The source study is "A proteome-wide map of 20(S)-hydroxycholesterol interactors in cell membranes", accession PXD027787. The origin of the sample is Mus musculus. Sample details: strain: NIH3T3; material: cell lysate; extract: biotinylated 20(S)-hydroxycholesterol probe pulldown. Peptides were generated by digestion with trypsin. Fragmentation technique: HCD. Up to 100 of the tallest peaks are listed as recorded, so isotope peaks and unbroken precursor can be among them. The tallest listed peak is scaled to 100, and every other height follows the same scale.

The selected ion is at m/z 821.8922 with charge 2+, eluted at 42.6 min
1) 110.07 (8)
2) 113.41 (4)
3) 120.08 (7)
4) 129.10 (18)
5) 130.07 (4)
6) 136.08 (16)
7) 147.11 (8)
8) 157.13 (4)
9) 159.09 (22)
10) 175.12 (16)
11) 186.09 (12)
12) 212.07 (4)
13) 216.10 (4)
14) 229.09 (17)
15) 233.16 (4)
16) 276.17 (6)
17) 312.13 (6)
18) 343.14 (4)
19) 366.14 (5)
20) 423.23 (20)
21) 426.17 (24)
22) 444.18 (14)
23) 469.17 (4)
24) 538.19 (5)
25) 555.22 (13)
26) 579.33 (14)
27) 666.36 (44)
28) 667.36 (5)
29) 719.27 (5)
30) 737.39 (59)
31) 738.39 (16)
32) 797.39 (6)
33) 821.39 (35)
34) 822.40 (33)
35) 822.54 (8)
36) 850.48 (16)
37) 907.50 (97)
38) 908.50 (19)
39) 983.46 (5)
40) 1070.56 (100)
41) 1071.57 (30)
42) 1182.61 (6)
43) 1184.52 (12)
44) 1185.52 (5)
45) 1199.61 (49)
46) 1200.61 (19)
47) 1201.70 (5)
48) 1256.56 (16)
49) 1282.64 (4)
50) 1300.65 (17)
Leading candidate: (+43.01)-ANNTEYGLASGVFTR
Certainty: favoured
Precursor neutral mass: 1641.770 Da
Peak labels:
175.12 y1 +R
276.17 y2 +T
423.23 y3 +F
579.33 y5 +GV
666.36 y6 +S
737.39 y7 +A
850.48 y8 +L
907.50 y9 +G
1070.56 y10 +Y
1199.61 y11 +E
1300.65 y12 +T
229.09 b2 +(+43.01)-AN
343.14 b3 +N
444.18 b4 +T
1282.64 y12-H2O
212.07 b2-NH3
426.17 b4-H2O
555.22 b5-H2O
719.27 b6-NH3
216.10 internal NT
120.08 imm. F
136.08 imm. Y
667.36 y6 isotope
738.39 y7 isotope
908.50 y9 isotope
1071.57 y10 isotope
1200.61 y11 isotope